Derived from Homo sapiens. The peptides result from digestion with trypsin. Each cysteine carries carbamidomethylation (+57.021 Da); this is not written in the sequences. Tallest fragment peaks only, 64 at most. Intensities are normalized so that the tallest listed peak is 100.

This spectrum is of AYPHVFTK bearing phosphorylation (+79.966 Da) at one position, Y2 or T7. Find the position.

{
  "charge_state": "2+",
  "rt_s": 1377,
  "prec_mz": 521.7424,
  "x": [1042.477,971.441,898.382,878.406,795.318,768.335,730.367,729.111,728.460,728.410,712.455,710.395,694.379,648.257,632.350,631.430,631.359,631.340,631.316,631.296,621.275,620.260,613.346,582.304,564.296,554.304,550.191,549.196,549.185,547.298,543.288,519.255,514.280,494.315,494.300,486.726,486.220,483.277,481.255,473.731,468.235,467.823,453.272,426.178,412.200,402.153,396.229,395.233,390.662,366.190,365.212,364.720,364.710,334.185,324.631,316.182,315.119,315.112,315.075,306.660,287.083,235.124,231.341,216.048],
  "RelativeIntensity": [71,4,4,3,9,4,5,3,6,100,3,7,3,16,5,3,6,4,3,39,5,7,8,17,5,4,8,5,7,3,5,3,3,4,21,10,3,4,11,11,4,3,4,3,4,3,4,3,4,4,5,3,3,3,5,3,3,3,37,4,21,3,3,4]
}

Supporting ion data: b2 at 315.075, y4 at 494.300 and y6 at 728.410. Fit: Y2, not T7. Result: site Y2, AY[Phospho]PHVFTK.

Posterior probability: 99%
Identified fragments:
728.410: y6
1042.477: precursor
315.075: b2
287.083: a2
494.300: y4
582.304: int(PHVFT)
648.257: b5
481.255: int(PHVF)
795.318: b6
613.346: y5-H2O
710.395: y6-H2O
549.185: b4
620.260: a5
631.359: y5
324.631: b5 2+
971.441: y7
334.185: int(PHV)
395.233: y3
364.710: y6 2+
316.182: y5 2+
486.220: y7 2+